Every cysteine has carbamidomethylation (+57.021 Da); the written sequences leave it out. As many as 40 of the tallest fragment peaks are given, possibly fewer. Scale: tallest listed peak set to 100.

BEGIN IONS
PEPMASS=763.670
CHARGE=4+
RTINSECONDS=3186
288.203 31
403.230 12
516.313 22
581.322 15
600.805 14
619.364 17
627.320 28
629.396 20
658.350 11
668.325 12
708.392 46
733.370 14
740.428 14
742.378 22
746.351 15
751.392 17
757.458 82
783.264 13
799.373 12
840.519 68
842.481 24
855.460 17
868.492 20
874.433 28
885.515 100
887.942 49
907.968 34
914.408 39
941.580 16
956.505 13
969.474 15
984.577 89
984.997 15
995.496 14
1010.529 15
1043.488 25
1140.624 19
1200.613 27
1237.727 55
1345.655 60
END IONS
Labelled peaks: 288.203: y2+ | 403.230: y3+ | 516.313: y4+ | 629.396: y5+ | 757.458: y6+ | 885.515: y7+ | 984.577: y8+ | 1237.727: y11+ | 619.364: y11++ | 658.350: b6+ | 1200.613: b11+ | 600.805: b11++ | 751.392: b14++ | 907.968: b17++ | 956.505: b18++ | 984.997: b19++ | 740.428: y6-NH3+ | 868.492: y7-NH3+ | 742.378: b14-H2O++
Best match: IASKEEKELGDISTLAEPGVVQQLIDLR
Chance of being right: 90%
PTMs: none
Chemical formula: C133H227N35O46
Monoisotopic mass: 3050.6499 Da
Bond coverage: 13 of 27
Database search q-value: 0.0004
Order not shown by the fragments: I1-E6, K7-D11, I12-T14, L15-E17, L27-R28

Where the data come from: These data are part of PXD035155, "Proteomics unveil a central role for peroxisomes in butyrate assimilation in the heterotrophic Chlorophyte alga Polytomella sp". The sample was taken from Polytomella sp. SAG 198.80. Sample details: strain: SAG 198.80; material: cells; medium: HAP medium with acetate (1 gC/L); time: exponential growth phase. The peptides come from proteins digested with trypsin. Mass spectrometer used: Q Exactive HF.